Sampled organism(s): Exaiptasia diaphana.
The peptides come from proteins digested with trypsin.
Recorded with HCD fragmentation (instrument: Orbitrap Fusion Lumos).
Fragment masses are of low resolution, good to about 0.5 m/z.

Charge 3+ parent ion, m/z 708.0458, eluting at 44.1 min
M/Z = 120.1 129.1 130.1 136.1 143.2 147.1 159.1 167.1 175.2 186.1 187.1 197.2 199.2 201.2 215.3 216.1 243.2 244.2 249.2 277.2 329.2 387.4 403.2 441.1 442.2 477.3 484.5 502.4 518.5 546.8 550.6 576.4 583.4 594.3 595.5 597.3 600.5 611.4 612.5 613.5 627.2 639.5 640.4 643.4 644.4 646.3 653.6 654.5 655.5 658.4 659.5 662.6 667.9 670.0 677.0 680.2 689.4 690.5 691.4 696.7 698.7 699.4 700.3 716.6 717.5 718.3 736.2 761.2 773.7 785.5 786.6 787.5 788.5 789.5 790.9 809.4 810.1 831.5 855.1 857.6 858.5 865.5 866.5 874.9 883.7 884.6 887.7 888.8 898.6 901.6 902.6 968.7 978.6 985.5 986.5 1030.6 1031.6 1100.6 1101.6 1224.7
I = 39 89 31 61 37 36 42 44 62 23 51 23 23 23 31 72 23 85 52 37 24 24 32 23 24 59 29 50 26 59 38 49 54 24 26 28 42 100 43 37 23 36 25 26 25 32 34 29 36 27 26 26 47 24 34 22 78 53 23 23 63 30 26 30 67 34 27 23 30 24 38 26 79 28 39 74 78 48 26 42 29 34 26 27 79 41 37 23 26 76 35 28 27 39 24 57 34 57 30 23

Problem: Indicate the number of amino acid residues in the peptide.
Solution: Number of residues: 20.

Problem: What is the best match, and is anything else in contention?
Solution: DAGLGKNEIH(+57.02)EIVLVGGSTR
How sure: 90%

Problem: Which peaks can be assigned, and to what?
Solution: 159.1 = a2, 175.2 = y1, 187.1 = b2, 216.1 = a3, 244.2 = b3, 477.3 = y5, 546.8 = b10^2+, 576.4 = y6, 611.4 = b11^2+, 627.2 = y17^3+, 667.9 = b12^2+, 689.4 = y7, 717.5 = b13^2+, 785.5 = b8, 788.5 = y8, 789.5 = y8 13C, 790.9 = y14^2+, 855.1 = y15^2+, 883.7 = y16^2+, 898.6 = b9, 901.6 = y9, 902.6 = y9 13C, 968.7 = y18^2+, 1030.6 = y10, 1031.6 = y10 13C, 1224.7 = y11

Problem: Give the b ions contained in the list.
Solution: b2, b3, b8, b9, b10, b11, b12 and b13.

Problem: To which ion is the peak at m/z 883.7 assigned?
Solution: The ion at m/z 883.7 is y16^2+, corresponding to the last 16 residues (GKNEIHEIVLVGGSTR), charge 2+.

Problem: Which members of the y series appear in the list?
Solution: y1, y5, y6, y7, y8, y9, y10, y11, y14, y15, y16, y17 and y18.

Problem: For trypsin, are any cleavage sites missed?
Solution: Missed cleavage count: 1; located after K6.